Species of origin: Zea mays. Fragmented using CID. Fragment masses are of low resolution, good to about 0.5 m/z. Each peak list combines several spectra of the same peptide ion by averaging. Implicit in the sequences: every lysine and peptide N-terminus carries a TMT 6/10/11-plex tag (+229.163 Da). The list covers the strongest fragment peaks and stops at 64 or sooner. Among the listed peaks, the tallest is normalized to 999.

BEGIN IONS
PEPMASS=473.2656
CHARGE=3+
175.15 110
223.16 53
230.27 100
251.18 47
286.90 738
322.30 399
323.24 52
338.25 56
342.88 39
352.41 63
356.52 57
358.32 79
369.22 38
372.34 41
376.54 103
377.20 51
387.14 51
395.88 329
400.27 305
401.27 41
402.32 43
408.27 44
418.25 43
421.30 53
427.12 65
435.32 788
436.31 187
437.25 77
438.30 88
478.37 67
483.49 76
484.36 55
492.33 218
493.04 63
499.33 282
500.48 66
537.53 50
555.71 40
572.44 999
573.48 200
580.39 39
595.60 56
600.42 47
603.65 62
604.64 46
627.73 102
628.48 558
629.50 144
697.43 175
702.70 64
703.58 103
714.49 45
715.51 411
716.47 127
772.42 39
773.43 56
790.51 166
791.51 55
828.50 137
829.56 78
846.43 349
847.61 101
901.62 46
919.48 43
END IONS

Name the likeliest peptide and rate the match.
* GLVESMHIFR [secure, 99%]

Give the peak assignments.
[(175.15, "y(1)"), (286.90, "y(4)^2"), (322.30, "y(2)"), (352.41, "y(5)^2"), (358.32, "b(5)^2"), (372.34, "a(2)"), (395.88, "y(6)^2"), (400.27, "b(2)"), (401.27, "b(2) M+1"), (435.32, "y(3)"), (436.31, "y(3) M+1"), (492.33, "b(7)^2"), (499.33, "b(3)"), (500.48, "b(3) M+1"), (572.44, "y(4)"), (573.48, "y(4) M+1"), (628.48, "b(4)"), (629.50, "b(4) M+1"), (697.43, "b(5)-18"), (703.58, "y(5)"), (715.51, "b(5)"), (716.47, "b(5) M+1"), (772.42, "y(6)-18"), (790.51, "y(6)"), (791.51, "y(6) M+1"), (828.50, "b(6)-18"), (829.56, "b(6)-18 M+1"), (846.43, "b(6)"), (847.61, "b(6) M+1"), (919.48, "y(7)")]

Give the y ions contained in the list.
y1, y2, y3, y4, y5, y6 and y7.

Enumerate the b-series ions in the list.
b2, b3, b4, b5, b6 and b7.

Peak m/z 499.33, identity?
The peak at m/z 499.33 is the ion b(3), which here means the first 3 residues (GLV), charge 1+.